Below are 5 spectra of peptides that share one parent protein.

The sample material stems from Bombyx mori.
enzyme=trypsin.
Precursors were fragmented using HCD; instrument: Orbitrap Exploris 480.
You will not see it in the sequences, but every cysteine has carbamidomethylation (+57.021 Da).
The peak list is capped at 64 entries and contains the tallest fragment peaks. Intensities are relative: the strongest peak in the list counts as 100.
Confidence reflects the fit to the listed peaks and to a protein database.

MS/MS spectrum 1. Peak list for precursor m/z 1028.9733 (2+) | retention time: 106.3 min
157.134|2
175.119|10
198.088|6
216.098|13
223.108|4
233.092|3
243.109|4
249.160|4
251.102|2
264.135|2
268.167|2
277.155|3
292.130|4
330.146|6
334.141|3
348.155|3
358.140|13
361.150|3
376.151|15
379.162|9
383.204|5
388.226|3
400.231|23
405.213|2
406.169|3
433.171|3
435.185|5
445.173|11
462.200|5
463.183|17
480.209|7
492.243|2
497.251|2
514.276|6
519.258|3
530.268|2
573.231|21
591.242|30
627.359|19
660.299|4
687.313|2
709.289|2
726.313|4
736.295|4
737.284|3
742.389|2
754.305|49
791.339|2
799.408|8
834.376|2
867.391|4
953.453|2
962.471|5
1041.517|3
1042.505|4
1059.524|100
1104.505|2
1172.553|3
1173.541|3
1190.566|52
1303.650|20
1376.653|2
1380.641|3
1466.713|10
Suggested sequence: [Gln->pyro-Glu]-QTYSQYIMPYGDLNPGAR
Match confidence: 99%
Ions assigned:
* 175.119 = y1
* 198.088 = int(SQ-H2O)
* 216.098 = int(SQ)
* 223.108 = int(YS-CO)
* 233.092 = int(YS-H2O)
* 249.160 = int(YI-CO)
* 251.102 = int(YS)
* 264.135 = int(QY-CO)
* 277.155 = int(YI)
* 292.130 = int(QY)
* 348.155 = a3
* 358.140 = b3-H2O
* 361.150 = int(YSQ-H2O)
* 376.151 = b3
* 379.162 = int(YSQ)
* 383.204 = y4-NH3
* 400.231 = y4
* 405.213 = int(QYI)
* 433.171 = int(PYGD)
* 445.173 = b4-H2O
* 463.183 = b4
* 480.209 = int(TYSQ)
* 492.243 = int(SQYI)
* 497.251 = y5-NH3
* 514.276 = y5
* 530.268 = y10++
* 573.231 = b5-H2O
* 591.242 = b5
* 627.359 = y6
* 660.299 = int(PYGDLN)
* 726.313 = a6
* 736.295 = b6-H2O
* 737.284 = b6-NH3
* 742.389 = y7
* 754.305 = b6
* 799.408 = y8
* 867.391 = b7
* 962.471 = y9
* 1041.517 = y10-H2O
* 1042.505 = y10-NH3
* 1059.524 = y10
* 1172.553 = y11-H2O
* 1173.541 = y11-NH3
* 1190.566 = y11
* 1303.650 = y12
* 1466.713 = y13

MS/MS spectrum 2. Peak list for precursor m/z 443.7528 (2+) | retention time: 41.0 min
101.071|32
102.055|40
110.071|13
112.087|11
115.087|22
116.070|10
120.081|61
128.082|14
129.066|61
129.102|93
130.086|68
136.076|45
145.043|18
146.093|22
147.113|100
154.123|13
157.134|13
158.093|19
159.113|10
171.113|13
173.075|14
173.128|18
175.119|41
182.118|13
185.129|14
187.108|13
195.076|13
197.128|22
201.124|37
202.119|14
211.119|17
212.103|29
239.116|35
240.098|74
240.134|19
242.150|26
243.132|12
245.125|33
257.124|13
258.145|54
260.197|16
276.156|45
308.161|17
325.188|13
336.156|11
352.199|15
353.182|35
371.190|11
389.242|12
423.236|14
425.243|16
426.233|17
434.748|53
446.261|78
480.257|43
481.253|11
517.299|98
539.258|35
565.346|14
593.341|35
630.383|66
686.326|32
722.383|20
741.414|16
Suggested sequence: QQLAGLEK
Match confidence: 99%
Ions assigned:
* 101.071 = a1
* 102.055 = immonium E
* 129.066 = int(AG)
* 129.102 = y1-H2O
* 130.086 = y1-NH3
* 147.113 = y1
* 157.134 = int(LA-CO)
* 171.113 = int(GL)
* 185.129 = int(LA)
* 239.116 = b2-H2O
* 240.098 = b2-NH3
* 242.150 = int(QL)
* 243.132 = int(LE)
* 257.124 = b2
* 258.145 = y2-H2O
* 276.156 = y2
* 352.199 = b3-H2O
* 353.182 = b3-NH3
* 371.190 = int(AGLE)
* 389.242 = y3
* 423.236 = b4-H2O
* 434.748 = precursor-H2O++
* 446.261 = y4
* 480.257 = b5-H2O
* 517.299 = y5
* 593.341 = b6-H2O
* 630.383 = y6
* 722.383 = b7-H2O
* 741.414 = y7-NH3

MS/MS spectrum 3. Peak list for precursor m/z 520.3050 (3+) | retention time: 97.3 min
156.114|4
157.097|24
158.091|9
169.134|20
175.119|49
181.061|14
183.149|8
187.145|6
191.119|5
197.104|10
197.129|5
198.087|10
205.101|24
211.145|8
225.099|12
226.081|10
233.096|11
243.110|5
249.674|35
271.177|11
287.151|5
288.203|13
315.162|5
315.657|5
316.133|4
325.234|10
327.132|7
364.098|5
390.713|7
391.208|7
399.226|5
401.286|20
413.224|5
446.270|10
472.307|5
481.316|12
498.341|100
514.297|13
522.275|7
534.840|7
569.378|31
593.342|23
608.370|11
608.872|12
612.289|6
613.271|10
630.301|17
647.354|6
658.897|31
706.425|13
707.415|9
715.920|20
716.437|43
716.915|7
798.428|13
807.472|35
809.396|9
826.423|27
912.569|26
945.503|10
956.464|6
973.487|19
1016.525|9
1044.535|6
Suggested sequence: QNTFRPVFAPLLR
Match confidence: 90%
Ions assigned:
* 158.091 = y1-NH3
* 169.134 = int(PV-CO)
* 175.119 = y1
* 183.149 = int(PL-CO)
* 197.129 = int(PV)
* 211.145 = int(PL)
* 225.099 = b2-H2O
* 226.081 = b2-NH3
* 243.110 = b2
* 249.674 = y4++
* 271.177 = y2-NH3
* 288.203 = y2
* 315.162 = b5-H2O++
* 315.657 = b5-NH3++
* 327.132 = b3-NH3
* 401.286 = y3
* 413.224 = b7-H2O++
* 481.316 = y4-NH3
* 498.341 = y4
* 514.297 = precursor-H2O+++
* 522.275 = b9-H2O++
* 534.840 = y9++
* 569.378 = y5
* 608.370 = y10++
* 608.872 = y10++ M+1
* 630.301 = b5-NH3
* 658.897 = y11++
* 715.920 = y12++
* 826.423 = b7-NH3
* 912.569 = y8
* 973.487 = b8-NH3
* 1044.535 = b9-NH3
Likely also present: TMTLFSALR, 2+, precursor 520.28. Ions: b2 233.096, y4 446.270, y5 593.342, y6 706.425, y7 807.472

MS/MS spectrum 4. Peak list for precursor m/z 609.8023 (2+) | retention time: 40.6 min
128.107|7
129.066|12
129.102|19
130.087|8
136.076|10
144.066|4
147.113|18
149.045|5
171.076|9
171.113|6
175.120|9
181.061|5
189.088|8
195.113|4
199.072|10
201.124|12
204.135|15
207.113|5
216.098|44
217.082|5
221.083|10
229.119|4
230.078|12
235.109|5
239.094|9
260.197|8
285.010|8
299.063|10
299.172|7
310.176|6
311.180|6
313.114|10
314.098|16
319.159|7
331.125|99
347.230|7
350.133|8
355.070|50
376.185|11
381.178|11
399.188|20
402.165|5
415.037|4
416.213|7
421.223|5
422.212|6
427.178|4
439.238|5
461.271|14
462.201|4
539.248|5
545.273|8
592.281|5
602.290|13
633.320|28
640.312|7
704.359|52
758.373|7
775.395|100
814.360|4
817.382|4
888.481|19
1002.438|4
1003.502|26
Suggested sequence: TNDIAAGDNSLK
Match confidence: 99%
Ions assigned:
* 129.066 = int(AG)
* 129.102 = y1-H2O
* 130.087 = y1-NH3
* 147.113 = y1
* 199.072 = b2-NH3
* 201.124 = int(SL)
* 216.098 = b2
* 229.119 = int(DI)
* 230.078 = int(ND)
* 260.197 = y2
* 313.114 = b3-H2O
* 314.098 = b3-NH3
* 331.125 = b3
* 347.230 = y3
* 427.178 = b4-NH3
* 461.271 = y4
* 633.320 = y6
* 704.359 = y7
* 758.373 = y8-NH3
* 775.395 = y8
* 888.481 = y9
* 1003.502 = y10

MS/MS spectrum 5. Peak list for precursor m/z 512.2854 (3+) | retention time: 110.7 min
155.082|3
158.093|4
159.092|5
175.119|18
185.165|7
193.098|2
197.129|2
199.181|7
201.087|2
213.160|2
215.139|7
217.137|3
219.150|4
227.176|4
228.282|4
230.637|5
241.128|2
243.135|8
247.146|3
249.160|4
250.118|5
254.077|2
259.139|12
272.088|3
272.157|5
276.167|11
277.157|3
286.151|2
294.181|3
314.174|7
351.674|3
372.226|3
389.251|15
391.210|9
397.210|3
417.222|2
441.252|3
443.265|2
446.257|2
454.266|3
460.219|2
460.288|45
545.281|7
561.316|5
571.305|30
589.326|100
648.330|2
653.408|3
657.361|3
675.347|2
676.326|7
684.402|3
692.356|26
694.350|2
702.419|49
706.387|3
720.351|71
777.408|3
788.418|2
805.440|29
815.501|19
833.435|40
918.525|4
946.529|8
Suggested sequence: RFSPTMLLEALTR
Match confidence: 99%
Ions assigned:
* 158.093 = y1-NH3
* 175.119 = y1
* 197.129 = int(LT-H2O)
* 199.181 = int(LL-CO)
* 201.087 = int(EA)
* 215.139 = int(LT)
* 227.176 = int(LL)
* 243.135 = int(LE)
* 259.139 = y2-NH3
* 276.167 = y2
* 286.151 = b5-H2O++
* 314.174 = int(LEA)
* 351.674 = b6-H2O++
* 372.226 = y3-NH3
* 389.251 = y3
* 391.210 = b3
* 417.222 = b7++
* 443.265 = y4-NH3
* 460.288 = y4
* 571.305 = b5-H2O
* 589.326 = y5
* 684.402 = y6-H2O
* 692.356 = a6
* 702.419 = y6
* 720.351 = b6
* 805.440 = a7
* 815.501 = y7
* 833.435 = b7

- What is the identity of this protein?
  Exuperantia (692812, Q2F6A0).

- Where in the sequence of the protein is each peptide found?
  QTYSQYIMPYGDLNPGAR (64-81), RFSPTMLLEALTR (140-152), QNTFRPVFAPLLR (267-279), QQLAGLEK (312-319), TNDIAAGDNSLK (394-405).

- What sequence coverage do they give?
  Residue count: 64 covered of 413 total (15%).